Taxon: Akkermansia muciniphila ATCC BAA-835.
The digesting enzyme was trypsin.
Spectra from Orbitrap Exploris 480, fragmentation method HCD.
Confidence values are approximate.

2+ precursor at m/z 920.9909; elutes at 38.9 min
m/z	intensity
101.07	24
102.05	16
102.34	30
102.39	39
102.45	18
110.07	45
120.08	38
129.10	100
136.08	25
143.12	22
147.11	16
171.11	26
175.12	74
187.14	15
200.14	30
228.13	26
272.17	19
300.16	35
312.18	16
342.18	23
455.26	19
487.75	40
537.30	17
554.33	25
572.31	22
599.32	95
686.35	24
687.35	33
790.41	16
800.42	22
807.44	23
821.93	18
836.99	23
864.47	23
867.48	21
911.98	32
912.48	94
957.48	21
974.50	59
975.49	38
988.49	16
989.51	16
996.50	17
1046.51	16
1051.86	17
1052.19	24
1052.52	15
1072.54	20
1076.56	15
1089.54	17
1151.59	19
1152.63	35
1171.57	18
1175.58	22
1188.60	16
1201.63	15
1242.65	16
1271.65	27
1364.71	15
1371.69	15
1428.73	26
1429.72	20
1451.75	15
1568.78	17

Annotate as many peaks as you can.
175.12: y1 +R
312.18: y2 +H
599.32: y4 +MR
974.50: y7 +FID
1089.54: y8 +D
1188.60: y9 +V
807.44: y14^2
228.13: b2 +NI
342.18: b4 +GG
455.26: b5 +L
554.33: b6 +V
867.48: b9 +VVD
1242.65: b12 +FID
957.48: y7-NH3
1171.57: y9-NH3
537.30: b6-NH3
200.14: a2
911.98: p-H2O^2
912.48: p-NH3^2
143.12: int. IG-CO
171.11: int. IG
110.07: imm H
120.08: imm F

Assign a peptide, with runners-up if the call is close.
NIGGLVVVDFIDMRHR (90%)

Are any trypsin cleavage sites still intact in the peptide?
1, after R14.

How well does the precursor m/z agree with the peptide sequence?
The error is -5.7 ppm, given a calculated m/z of 920.9962.